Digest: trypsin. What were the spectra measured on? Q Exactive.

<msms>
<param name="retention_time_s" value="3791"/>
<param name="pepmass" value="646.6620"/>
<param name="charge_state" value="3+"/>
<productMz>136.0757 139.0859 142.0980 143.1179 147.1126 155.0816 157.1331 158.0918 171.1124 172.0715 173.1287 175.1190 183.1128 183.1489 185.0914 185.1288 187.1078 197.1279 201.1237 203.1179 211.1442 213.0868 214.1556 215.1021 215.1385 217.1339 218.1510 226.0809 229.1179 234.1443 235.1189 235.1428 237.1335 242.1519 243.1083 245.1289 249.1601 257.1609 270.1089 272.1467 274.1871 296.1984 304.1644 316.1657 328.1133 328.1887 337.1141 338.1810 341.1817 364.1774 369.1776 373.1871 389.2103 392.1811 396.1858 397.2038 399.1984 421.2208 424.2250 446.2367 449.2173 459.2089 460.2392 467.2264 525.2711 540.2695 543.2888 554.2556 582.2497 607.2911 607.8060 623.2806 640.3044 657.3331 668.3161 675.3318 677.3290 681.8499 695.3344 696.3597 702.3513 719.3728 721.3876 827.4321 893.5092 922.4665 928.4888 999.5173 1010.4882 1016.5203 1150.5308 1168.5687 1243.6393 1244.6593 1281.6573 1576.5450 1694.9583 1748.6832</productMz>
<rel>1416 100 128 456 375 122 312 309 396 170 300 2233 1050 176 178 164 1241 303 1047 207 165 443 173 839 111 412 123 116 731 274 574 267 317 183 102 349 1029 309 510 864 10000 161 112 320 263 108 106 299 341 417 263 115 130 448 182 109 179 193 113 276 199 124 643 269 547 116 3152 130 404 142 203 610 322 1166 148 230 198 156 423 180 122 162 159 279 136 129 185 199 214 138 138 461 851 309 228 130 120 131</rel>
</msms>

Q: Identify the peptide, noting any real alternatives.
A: LDETVHPFATGLNPGDVR, 99%

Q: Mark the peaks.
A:
GL-28 internal 143.12
PG internal 155.08
y1-17 158.09
GL internal 171.11
y1 175.12
DV-28 internal 187.11
a2 201.12
DV internal 215.10
PF-28 internal 217.13
b2 229.12
HP internal 235.12
VH internal 237.13
PF internal 245.13
y2-17 257.16
PGD internal 270.11
y5(2+) 272.15
y2 274.19
PFA internal 316.17
TVH internal 338.18
PGDV internal 369.18
y3 389.21
y4 446.24
b4 459.21
ETVH internal 467.23
y5-18 525.27
b5-18 540.27
y5 543.29
y6-17 640.30
y6 657.33
b6-18 677.33
y13-18(2+) 681.85
b6 695.33
y8 827.43
y9 928.49
y10 999.52
b9 1010.49
b11-18 1150.53
b11 1168.57
y12 1243.64
b12 1281.66

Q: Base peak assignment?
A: You are looking at y2 at m/z 274.1871, which corresponds to the last 2 residues (VR), charge 1+.

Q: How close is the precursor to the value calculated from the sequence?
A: -0.1 ppm, based on a calculated m/z of 646.6620.